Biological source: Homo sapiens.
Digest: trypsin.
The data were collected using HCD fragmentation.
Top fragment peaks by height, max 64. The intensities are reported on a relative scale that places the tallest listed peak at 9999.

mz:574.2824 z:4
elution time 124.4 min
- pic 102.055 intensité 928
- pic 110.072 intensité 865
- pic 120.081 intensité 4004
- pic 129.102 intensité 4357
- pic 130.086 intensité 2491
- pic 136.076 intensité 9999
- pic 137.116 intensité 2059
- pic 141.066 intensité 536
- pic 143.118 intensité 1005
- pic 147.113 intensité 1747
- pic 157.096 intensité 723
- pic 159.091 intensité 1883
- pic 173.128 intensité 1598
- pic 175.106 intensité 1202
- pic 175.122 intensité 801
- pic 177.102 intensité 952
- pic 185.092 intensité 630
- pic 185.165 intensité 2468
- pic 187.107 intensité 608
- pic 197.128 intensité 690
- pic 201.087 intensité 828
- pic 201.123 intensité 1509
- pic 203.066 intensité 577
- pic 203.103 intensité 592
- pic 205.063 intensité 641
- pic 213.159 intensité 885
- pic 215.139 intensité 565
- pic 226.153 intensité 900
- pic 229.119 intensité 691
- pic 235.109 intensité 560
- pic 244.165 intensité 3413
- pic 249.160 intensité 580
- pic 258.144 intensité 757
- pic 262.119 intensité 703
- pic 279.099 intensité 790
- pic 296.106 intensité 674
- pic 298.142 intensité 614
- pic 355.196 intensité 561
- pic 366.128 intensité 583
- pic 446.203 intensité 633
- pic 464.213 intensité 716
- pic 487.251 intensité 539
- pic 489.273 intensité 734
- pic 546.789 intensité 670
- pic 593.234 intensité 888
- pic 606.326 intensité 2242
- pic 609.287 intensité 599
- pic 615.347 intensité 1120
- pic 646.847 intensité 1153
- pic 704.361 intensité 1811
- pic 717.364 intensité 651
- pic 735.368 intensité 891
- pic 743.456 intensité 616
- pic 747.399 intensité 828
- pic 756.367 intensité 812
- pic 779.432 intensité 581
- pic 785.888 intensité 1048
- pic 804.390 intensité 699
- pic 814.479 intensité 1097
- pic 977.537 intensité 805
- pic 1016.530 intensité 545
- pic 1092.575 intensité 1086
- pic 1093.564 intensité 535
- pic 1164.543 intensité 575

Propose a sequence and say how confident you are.
TTGFGM(+15.99)IYDSLDYAKKNEPK
P(correct): 0.99
Also possible: none

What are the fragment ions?
147.113 is y1, 244.165 is y2, 187.107 is y3++, 487.251 is y4, 615.347 is y5, 814.479 is y7, 977.537 is y8, 489.273 is y8++, 1092.575 is y9, 546.789 is y9++, 646.847 is y11++, 704.361 is y12++, 785.888 is y13++, 203.103 is b2, 464.213 is b5, 129.102 is y1-H2O, 130.086 is y1-NH3, 226.153 is y2-H2O, 355.196 is y3-H2O, 185.092 is b2-H2O, 446.203 is b5-H2O, 593.234 is b6-H2O, 175.106 is a2, 173.128 is SL-CO internal, 201.123 is SL internal, 203.066 is DS internal, 205.063 is GM(+15.99) internal, 229.119 is LD internal, 235.109 is YA internal, 262.119 is GFG internal, 279.099 is YD internal, 366.128 is YDS internal, 102.055 is imm(E), 120.081 is imm(F), 136.076 is imm(Y)